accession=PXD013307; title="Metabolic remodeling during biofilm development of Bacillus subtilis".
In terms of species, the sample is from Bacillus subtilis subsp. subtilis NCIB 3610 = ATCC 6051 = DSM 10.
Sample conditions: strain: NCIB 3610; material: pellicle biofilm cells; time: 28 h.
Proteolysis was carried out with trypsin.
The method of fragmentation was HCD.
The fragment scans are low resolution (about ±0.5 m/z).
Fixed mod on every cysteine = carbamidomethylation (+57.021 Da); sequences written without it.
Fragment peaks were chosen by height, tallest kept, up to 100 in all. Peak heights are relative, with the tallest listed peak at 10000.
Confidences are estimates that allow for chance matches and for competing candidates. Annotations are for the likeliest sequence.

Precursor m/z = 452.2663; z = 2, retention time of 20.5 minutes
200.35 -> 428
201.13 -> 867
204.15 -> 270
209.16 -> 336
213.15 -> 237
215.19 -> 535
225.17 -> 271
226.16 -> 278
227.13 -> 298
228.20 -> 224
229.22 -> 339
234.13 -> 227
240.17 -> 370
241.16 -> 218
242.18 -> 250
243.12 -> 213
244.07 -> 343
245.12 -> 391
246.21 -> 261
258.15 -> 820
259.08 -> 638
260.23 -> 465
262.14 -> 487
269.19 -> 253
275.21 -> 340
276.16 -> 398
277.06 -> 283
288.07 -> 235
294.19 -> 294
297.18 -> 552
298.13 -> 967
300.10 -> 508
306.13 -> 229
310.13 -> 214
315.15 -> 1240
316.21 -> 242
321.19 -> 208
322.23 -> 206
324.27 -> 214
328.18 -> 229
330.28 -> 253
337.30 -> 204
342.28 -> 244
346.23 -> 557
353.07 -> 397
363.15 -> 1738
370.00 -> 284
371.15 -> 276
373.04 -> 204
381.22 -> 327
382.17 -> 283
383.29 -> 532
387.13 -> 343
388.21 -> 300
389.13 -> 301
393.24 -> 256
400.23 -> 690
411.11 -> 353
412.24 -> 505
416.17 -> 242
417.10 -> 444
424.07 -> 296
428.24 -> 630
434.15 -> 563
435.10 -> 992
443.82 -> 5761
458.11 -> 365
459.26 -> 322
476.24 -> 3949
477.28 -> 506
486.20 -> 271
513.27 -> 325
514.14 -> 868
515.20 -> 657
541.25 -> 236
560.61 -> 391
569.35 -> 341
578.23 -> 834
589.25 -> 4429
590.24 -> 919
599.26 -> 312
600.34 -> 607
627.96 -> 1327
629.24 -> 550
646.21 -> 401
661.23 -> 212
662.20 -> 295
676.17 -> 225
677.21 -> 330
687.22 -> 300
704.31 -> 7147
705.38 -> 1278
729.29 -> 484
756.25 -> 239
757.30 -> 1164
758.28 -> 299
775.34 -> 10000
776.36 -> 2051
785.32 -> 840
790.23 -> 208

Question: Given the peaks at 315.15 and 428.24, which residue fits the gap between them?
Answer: The spacing of 113.09 matches leucine or isoleucine (L/I), whose residue mass is 113.08.

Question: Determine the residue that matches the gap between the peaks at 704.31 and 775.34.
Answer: Spacing 71.03 -> alanine (A), residue mass 71.04.

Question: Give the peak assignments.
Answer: y2 +SR (262.14), y3 +T (363.15), y4 +L (476.24), y5 +I (589.25), y6 +D (704.31), y7 +A (775.34), b3 +KAD (315.15), b4 +I (428.24), b5 +L (541.25), b7 +TS (729.29), y2-NH3 (245.12), y7-H2O (757.30), b3-H2O (297.18), b3-NH3 (298.13), y4 iso1 (477.28), y5 iso1 (590.24), y6 iso1 (705.38), y7 iso1 (776.36)

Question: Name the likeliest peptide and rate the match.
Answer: KADILTSR - confident

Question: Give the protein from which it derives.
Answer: Putative HTH-type transcriptional regulator YwnA (ywnA, P71036), residues 47 to 54.

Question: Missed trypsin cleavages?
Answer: 1, located after K1.

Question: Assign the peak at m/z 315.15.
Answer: m/z 315.15 is identified as b3, representing the first 3 residues (KAD), charge 1+.

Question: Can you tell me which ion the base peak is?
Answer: The peak at m/z 775.34 is y7: the last 7 residues (ADILTSR), charge 1+.